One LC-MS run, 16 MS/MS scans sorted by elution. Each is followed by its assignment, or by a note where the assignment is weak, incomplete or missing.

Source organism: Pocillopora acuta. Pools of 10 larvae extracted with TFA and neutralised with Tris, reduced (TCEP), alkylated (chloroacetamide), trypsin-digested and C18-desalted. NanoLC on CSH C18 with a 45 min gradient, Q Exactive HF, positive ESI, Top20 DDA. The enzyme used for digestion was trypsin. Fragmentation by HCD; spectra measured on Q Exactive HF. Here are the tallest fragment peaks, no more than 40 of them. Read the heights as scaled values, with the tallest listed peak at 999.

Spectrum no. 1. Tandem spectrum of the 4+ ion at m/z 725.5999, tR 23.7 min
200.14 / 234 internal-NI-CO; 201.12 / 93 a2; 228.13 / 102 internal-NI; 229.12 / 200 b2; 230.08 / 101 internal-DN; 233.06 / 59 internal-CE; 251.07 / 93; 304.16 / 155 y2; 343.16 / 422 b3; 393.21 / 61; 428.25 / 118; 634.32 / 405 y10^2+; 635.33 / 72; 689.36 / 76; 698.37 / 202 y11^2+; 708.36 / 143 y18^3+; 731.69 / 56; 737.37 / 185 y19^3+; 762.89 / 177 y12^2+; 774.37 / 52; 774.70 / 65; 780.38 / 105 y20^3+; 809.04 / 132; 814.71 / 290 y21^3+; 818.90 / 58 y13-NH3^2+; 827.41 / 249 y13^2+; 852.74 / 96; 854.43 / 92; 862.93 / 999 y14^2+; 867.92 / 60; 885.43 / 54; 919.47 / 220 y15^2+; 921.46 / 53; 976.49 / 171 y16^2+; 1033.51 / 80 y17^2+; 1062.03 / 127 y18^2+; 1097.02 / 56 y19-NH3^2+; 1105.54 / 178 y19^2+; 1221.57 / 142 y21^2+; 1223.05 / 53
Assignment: LDNICESGNNIAEEKPQNRPEIEER isolated at M+2
Match confidence: 90%

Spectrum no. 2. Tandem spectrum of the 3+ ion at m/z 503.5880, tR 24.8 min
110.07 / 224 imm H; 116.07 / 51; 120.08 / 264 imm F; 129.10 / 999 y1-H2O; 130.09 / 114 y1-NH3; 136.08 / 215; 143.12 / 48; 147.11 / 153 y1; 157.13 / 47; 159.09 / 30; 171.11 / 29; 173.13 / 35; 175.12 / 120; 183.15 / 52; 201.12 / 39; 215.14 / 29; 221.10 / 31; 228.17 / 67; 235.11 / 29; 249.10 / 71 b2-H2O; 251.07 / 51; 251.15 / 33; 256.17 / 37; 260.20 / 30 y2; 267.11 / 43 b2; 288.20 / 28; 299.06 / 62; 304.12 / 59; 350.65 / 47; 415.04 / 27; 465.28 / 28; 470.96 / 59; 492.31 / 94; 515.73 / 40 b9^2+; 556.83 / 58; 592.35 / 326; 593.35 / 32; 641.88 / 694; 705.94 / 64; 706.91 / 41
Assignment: EHMNPHNVAAFIK isolated at M+1
Match confidence: 75%

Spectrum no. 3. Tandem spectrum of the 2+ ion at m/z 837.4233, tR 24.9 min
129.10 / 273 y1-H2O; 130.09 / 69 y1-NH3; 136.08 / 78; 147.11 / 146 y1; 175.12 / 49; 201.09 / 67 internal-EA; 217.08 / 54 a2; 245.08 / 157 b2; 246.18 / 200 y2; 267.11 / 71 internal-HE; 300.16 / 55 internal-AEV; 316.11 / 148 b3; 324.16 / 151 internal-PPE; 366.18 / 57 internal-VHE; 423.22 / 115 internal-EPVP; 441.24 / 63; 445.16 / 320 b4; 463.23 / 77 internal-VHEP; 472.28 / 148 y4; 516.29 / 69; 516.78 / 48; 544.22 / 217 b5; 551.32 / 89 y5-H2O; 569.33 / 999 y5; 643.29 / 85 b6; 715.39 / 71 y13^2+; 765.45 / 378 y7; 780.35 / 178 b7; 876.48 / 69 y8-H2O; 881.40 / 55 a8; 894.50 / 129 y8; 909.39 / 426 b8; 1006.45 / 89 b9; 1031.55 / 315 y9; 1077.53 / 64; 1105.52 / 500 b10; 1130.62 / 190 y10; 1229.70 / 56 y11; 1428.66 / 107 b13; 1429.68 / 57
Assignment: DEAEVVHEPVPPEVK
Match confidence: 99%
Chemical formula: C74H116N18O26
Mass error: +0.7 ppm

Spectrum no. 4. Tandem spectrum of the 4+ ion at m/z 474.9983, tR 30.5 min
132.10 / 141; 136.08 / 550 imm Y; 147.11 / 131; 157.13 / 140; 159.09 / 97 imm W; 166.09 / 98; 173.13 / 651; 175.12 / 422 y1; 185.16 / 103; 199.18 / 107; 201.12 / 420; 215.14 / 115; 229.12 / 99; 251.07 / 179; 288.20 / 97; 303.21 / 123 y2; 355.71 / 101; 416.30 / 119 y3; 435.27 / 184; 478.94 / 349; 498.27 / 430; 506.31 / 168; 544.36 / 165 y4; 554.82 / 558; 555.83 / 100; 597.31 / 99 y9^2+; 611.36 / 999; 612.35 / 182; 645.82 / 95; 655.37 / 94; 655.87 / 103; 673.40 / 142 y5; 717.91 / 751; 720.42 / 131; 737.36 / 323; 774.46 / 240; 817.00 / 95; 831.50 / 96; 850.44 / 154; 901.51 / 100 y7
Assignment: PYKQWYEDLEQIKR isolated at M+1
Match confidence: 99%
Chemical formula: C88H130N22O25

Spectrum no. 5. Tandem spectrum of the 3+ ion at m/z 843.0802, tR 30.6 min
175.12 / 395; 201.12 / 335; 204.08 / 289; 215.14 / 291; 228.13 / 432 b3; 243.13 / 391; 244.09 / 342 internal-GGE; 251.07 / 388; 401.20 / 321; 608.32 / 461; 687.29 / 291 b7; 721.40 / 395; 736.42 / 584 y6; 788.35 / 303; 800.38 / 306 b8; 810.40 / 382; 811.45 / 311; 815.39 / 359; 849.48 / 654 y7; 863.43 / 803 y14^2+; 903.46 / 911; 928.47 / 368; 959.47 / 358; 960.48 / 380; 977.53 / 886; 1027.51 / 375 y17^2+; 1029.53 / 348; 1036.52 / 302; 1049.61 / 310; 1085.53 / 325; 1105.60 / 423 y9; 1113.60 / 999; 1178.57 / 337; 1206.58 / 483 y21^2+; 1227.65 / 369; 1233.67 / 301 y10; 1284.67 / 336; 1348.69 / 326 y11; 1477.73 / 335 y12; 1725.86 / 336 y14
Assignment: IGGEDTNITFEDQQQINTFARK isolated at M+2
Match confidence: 99%
Chemical formula: C108H169N31O39

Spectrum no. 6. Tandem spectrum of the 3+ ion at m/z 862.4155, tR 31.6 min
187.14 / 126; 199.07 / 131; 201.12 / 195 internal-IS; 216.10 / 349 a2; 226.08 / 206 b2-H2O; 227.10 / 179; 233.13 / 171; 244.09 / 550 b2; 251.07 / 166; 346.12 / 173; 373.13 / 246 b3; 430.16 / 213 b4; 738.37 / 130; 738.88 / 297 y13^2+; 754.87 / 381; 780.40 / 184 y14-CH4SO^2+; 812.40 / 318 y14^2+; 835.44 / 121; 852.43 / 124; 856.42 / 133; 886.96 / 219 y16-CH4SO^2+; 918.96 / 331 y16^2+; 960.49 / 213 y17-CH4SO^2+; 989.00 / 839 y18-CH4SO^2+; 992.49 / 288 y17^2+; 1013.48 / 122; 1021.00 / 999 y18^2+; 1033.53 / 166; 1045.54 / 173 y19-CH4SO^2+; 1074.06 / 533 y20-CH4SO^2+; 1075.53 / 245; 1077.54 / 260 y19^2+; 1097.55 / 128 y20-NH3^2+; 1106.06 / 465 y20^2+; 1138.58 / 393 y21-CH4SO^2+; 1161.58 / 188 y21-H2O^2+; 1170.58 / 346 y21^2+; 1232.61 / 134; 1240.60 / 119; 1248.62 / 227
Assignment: NEEGLGFNVM(ox)GGREQNSPIYISR isolated at M+2
Match confidence: 90%
Chemical formula: C109H171N33O38S

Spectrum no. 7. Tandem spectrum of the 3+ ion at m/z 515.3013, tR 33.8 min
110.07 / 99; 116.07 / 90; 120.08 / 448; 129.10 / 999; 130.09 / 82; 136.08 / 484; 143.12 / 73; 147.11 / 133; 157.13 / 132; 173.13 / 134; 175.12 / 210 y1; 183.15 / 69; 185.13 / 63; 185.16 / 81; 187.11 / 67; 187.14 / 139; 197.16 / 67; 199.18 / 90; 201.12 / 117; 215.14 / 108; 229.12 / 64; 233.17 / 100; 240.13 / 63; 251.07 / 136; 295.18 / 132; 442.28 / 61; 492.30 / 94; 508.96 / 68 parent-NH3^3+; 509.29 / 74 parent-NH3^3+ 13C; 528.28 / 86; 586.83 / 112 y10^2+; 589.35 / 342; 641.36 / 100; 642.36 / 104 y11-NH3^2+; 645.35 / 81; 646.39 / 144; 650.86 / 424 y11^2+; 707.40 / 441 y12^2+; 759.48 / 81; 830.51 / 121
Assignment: KLQALRDMANLLR isolated at M+2
Match confidence: 85%
Chemical formula: C66H120N22O18S

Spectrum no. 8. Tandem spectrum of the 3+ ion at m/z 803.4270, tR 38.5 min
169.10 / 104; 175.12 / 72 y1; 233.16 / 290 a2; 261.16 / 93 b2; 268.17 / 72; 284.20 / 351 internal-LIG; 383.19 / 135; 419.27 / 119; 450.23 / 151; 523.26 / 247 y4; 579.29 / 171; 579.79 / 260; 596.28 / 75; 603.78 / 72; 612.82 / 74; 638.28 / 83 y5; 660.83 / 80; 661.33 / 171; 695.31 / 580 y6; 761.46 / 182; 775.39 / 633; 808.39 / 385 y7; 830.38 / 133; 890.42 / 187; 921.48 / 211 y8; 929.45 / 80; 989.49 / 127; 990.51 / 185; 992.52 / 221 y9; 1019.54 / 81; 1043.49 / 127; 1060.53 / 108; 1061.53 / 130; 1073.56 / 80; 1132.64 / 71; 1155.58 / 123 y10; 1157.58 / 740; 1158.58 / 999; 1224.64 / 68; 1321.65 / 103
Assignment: FLPLHQKADSLYALIGDGQYR isolated at M+3
Match confidence: 85%
Competing matches: FLPLHQ(deam)KADSLYALIGDGQYR isolated at M+2 (confidence 5%)
Deamidation and a 13C precursor both add about 1 Da.
Chemical formula: C111H169N29O31

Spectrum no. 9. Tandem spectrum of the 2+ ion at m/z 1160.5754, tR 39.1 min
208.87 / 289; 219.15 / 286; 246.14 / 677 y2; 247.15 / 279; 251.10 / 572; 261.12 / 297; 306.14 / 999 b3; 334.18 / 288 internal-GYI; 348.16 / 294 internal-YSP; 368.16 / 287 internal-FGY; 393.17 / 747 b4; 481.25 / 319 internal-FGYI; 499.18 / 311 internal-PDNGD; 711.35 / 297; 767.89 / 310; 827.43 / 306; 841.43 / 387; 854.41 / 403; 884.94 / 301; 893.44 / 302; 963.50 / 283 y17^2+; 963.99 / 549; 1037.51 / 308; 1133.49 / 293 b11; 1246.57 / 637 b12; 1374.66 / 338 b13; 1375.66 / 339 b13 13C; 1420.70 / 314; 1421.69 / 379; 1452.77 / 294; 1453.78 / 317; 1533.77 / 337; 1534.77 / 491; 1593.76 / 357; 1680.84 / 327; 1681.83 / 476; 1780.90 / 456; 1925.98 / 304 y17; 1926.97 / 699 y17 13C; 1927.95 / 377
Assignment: AAYSPDNGDKNIKAFGYIFVQ isolated at M+2
Match confidence: 85%
Chemical formula: C107H156N26O32

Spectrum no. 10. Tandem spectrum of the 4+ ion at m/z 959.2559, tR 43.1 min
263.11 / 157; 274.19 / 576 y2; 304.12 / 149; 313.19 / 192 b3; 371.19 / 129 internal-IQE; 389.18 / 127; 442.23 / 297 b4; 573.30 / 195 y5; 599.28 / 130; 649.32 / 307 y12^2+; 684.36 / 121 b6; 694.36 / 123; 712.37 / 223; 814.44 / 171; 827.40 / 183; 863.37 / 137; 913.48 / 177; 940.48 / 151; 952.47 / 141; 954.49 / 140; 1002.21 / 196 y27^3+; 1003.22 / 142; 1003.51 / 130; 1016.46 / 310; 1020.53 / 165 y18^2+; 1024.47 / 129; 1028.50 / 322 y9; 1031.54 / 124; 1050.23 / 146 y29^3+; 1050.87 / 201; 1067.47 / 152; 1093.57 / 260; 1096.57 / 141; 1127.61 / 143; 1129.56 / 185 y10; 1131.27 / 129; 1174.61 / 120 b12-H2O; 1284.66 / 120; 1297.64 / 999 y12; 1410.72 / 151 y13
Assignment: AIQELEGSPVAPSRFPLPLQQYLPATPKDDSPDVR isolated at M+2
Match confidence: 90%
Chemical formula: C172H271N45O54

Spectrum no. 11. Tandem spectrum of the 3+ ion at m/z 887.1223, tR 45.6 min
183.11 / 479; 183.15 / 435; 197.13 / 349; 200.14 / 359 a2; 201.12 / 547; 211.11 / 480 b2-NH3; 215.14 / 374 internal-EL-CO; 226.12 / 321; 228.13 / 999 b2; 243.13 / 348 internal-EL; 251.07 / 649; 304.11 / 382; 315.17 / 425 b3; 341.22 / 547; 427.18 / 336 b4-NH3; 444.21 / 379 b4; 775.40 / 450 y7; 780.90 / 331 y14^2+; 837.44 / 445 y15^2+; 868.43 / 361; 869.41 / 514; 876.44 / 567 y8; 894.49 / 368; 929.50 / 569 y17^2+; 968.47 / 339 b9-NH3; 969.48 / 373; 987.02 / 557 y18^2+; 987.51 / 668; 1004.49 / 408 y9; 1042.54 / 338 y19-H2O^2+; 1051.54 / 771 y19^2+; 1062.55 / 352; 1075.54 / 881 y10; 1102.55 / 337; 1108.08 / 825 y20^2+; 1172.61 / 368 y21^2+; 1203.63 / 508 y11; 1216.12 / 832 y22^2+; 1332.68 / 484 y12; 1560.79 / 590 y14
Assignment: LNSELEDALIDLEKAQTNASNLEK isolated at M+1
Match confidence: 99%
Chemical formula: C112H188N30O44

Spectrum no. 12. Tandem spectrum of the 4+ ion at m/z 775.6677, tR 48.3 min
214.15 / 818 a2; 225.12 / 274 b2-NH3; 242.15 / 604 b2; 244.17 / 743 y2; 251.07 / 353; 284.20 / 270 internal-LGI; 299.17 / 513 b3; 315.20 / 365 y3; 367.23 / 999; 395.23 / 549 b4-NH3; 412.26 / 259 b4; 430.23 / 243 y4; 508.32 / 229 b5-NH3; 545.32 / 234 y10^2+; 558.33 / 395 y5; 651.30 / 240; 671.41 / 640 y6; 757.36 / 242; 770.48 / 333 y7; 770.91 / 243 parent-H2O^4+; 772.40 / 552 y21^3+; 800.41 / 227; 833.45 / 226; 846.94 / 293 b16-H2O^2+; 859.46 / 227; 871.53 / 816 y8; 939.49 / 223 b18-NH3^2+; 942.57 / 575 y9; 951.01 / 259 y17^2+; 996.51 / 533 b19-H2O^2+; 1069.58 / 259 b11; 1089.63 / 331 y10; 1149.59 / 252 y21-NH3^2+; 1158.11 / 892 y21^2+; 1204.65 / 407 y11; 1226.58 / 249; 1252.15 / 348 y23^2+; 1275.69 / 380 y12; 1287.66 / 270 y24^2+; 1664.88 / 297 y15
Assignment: QLGIIASTPTSEHVFELADFATVLKDAPK isolated at M+1
Match confidence: 99%
Chemical formula: C141H224N34O44

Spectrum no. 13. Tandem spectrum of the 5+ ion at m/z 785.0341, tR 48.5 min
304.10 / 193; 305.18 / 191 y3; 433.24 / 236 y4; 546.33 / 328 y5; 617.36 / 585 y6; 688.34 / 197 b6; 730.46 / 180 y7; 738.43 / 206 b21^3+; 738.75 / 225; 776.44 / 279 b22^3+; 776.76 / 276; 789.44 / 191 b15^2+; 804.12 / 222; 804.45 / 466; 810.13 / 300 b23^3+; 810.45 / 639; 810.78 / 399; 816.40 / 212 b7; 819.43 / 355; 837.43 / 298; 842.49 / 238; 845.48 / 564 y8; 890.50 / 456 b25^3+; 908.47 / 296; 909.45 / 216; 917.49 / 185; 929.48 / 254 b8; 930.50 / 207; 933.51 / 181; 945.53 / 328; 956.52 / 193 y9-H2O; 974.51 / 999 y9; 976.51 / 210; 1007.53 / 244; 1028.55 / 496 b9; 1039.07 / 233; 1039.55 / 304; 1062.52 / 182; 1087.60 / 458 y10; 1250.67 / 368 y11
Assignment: RM(ox)GLVDQLVKPLGPGLKPPAENTLQYLEDIAIQSAK isolated at M+2
Match confidence: 80%
Competing matches: RM(ox)GLVDQLVKPLGPGLKPPAEN(deam)TLQYLEDIAIQSAK isolated at M+1 (confidence 5%)
Deamidation and a 13C precursor both add about 1 Da.

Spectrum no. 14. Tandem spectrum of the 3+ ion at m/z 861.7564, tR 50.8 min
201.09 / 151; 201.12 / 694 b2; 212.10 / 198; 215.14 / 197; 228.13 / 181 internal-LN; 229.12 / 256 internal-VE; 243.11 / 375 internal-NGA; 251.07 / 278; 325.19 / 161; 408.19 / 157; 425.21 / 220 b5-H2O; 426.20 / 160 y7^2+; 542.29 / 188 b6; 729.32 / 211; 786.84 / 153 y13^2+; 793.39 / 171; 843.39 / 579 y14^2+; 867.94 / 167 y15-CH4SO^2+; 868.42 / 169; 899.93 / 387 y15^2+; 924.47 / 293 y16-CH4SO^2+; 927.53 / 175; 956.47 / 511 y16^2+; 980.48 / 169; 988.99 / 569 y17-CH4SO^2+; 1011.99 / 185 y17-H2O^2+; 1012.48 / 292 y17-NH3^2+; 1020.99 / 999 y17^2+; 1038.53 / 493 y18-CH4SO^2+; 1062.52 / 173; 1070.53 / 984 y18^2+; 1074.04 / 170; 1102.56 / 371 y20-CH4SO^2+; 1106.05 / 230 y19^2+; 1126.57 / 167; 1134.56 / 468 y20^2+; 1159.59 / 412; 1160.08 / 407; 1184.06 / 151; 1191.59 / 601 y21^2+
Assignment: SLNGAVELLLGCFREEDGQM[+15.9949]KEK isolated at M+1
Match confidence: 90%

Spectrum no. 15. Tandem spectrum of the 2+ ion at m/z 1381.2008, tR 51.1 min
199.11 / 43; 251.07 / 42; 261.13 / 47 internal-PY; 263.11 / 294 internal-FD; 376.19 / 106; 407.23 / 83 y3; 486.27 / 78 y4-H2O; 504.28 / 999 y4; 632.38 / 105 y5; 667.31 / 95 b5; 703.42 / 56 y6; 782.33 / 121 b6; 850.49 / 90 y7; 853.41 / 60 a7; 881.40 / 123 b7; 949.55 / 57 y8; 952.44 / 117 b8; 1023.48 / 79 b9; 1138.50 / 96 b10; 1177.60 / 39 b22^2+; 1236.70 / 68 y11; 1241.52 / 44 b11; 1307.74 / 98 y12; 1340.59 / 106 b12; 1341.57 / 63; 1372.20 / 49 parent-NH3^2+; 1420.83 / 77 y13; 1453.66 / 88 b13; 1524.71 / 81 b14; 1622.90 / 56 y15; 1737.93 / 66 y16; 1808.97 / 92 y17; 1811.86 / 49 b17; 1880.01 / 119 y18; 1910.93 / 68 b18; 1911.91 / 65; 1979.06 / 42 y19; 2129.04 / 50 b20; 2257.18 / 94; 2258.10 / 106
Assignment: KFEFDDVAADCVLASTVVFAKPPYK isolated at M+1
Match confidence: 90%

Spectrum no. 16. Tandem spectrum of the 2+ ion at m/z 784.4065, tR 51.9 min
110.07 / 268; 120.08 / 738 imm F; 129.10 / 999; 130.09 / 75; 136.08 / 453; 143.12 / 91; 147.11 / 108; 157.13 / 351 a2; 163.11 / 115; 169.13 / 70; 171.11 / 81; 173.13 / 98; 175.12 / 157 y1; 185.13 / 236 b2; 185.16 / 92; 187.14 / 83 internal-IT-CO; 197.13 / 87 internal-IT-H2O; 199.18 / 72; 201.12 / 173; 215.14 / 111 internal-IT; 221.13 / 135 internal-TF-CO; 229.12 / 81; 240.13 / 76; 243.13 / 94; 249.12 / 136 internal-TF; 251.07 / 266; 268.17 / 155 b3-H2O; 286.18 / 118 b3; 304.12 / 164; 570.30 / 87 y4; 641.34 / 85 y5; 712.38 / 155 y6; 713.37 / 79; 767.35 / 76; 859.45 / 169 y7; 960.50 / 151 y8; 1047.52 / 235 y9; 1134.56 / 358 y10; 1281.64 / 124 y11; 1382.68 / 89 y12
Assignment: AITFSSTFAAFFTR isolated at M+1
Match confidence: 99%
Chemical formula: C75H107N17O20